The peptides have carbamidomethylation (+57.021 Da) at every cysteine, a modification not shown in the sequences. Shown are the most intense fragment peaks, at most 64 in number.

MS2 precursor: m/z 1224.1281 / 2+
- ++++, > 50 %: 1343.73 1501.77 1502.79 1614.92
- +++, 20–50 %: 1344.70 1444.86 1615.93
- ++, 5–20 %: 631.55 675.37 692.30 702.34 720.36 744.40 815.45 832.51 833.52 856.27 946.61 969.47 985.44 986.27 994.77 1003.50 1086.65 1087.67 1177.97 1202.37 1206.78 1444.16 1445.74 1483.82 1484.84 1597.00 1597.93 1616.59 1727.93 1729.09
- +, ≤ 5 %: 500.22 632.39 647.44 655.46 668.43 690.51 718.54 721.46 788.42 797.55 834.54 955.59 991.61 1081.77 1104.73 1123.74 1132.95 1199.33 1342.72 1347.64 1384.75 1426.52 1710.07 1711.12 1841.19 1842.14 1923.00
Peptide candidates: {"AMAADFLILGTPNYHGSYSGILK[+8.0142]": 0.99}
PTMs: a heavy SILAC label on K23
Precursor mass error: -1.2 ppm
Precursor neutral mass: 2446.242 Da
Order taken from the database: A1-A3, A4-D5, P12-Y14, G16-Y18, S19-K23
Peak annotations: {"y_8": 832.51, "y_9": 969.47, "y_12": 1343.73, "y_13": 1444.86, "y_14": 1501.77, "y_15": 1614.92, "y_16": 1727.93, "y_17": 1841.19, "y_18^2": 994.77, "y_20^2": 1087.67, "b_7": 720.36, "b_8": 833.52, "b_9": 946.61, "b_10": 1003.50, "b_11": 1104.73, "b_18": 1923.00, "y_14-H2O": 1483.82, "y_16-H2O": 1710.07, "b_7-H2O": 702.34, "b_11-H2O": 1086.65, "b_7+i": 721.46, "b_8+i": 834.54, "y_12+i": 1344.70, "y_13+i": 1445.74, "y_14-H2O+i": 1484.84, "y_14+i": 1502.79, "y_16-H2O+i": 1711.12, "y_16+i": 1729.09, "y_17+i": 1842.14}

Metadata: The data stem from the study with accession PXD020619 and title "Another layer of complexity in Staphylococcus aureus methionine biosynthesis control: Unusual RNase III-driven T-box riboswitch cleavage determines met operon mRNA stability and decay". The sample analysed here came from Staphylococcus aureus subsp. aureus str. Newman. Sample conditions: strain: Newman; material: cells; medium: chemically defined medium without methionine; treatment: methionine addition after methionine deprivation; dose: 10 mM methionine. Proteins were cut into peptides with trypsin. Fragments were measured at unit resolution, so match them within 0.5 m/z.